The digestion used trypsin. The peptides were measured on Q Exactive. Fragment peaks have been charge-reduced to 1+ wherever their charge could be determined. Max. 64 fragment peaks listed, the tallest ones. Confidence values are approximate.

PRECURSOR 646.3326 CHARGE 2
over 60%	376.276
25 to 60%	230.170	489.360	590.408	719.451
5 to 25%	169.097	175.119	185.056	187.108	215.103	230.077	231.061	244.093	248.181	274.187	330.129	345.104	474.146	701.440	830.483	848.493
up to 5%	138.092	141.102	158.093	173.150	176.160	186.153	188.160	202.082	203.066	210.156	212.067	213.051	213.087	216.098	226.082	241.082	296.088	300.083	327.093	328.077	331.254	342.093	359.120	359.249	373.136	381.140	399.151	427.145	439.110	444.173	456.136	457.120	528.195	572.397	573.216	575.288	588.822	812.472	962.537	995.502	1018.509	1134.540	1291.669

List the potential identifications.
VDDNEETIK[+229.1629] (secure)

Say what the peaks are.
376.276,y1
489.360,y2
590.408,y3
719.451,y4
848.493,y5
962.537,y6
215.103,b2
330.129,b3
444.173,b4
573.216,b5
359.249,y1-NH3
572.397,y3-H2O
701.440,y4-H2O
830.483,y5-H2O
427.145,b4-NH3
187.108,a2
202.082,internal-DN-CO
203.066,internal-DD-CO
216.098,internal-NE-CO
226.082,internal-NE-H2O
230.077,internal-DN
231.061,internal-DD
244.093,internal-NE
345.104,internal-DDN
359.120,internal-DNE
373.136,internal-NEE
474.146,internal-DDNE
230.170,tag ion

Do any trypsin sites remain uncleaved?
None.

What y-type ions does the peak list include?
y1, y2, y3, y4, y5 and y6.

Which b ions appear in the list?
b2, b3, b4 and b5.